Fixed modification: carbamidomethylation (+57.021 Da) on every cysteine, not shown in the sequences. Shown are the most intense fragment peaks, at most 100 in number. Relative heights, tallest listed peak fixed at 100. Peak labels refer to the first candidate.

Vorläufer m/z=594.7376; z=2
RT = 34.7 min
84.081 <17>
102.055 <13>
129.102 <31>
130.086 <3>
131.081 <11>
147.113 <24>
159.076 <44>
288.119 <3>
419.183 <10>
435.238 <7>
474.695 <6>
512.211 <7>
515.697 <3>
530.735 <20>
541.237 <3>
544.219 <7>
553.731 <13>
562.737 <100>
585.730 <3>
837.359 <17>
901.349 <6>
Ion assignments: 147.113: y1 +K; 435.238: y3 +CK; 901.349: y7; 515.697: y8²⁺ +E; 544.219: y9²⁺ +G; 159.076: b2 +TG; 288.119: b3 +E; 129.102: y1-H2O; 130.086: y1-NH3; 837.359: y7-CH4SO; 512.211: y9-CH4SO²⁺; 131.081: a2; 562.737: p-CH4SO²⁺; 585.730: p-H2O²⁺; 84.081: imm(K-NH3); 102.055: imm(E)
Peptide call: TGEGM[Oxidation]M[Oxidation]DCKK
Confidence: high, 99%
Modifications: oxidation on M5 and oxidation on M6
Elemental formula: C44H77N13O19S3
Monoisotopic mass: 1187.4621 Da
Precursor mass error: -1.2 ppm
Cleavages seen: 5 of 9
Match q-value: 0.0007
Protein match: Elongation factor Ts (tsf, Q88MH9)
Protein positions: 16-25
Species: Pseudomonas putida
Observed mass: 1187.461 Da

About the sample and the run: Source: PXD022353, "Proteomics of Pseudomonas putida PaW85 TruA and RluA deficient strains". Origin (species): Pseudomonas putida KT2440. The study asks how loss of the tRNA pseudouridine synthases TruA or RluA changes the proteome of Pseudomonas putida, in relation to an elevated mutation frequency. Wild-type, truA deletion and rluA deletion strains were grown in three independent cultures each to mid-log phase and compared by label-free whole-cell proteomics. Recorded for this sample: strain: PaW85 (KT2440 isogenic); material: whole cells; genotype: wild type; medium: M9 glucose + casamino acids; time: mid-log phase. Digestion was done with trypsin. Spectra from LTQ Orbitrap XL.